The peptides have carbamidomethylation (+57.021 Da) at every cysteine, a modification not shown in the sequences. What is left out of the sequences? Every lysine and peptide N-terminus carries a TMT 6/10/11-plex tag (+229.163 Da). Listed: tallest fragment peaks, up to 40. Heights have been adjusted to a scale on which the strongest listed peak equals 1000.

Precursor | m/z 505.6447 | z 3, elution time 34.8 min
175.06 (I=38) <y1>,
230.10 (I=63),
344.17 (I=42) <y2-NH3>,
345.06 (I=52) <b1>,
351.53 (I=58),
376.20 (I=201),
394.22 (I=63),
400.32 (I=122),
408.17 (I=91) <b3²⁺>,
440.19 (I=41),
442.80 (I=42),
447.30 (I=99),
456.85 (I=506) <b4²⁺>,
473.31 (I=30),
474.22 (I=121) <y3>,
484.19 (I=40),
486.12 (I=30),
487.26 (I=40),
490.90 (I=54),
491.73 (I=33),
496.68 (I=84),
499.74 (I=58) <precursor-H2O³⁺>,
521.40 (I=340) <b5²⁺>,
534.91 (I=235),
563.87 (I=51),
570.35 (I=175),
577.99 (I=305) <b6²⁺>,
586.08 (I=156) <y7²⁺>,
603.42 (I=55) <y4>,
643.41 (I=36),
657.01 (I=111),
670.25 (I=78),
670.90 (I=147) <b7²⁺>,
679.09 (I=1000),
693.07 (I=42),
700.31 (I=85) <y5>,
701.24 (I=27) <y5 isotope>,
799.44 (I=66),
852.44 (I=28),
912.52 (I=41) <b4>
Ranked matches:
1. DKLPELWR 99%
Modifications: only the fixed ones | Elemental formula: C65[13C]8H117N15[15N]2O17 | Error: +6.6 ppm | Share of listed intensity explained: 42% | Backbone bonds with an ion: 6 of 7 | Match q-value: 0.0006 | Protein match: DNA-binding transcriptional repressor RacR (racR, P76062) | Residues: 53-60 | Species: Escherichia coli | Precursor neutral mass: 1513.912 Da

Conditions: Source organism: Escherichia coli. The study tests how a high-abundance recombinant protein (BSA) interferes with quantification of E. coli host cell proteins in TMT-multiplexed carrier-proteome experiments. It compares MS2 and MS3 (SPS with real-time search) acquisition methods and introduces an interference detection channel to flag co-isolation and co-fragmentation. Recorded for this sample: strain: DH5-alpha; material: cell lysate digest; medium: LB broth. Digestion was done with trypsin. Mass spectrometer: Orbitrap Fusion. Fragmentation method: CID. Low-resolution MS/MS; allow 0.5 m/z on fragment masses.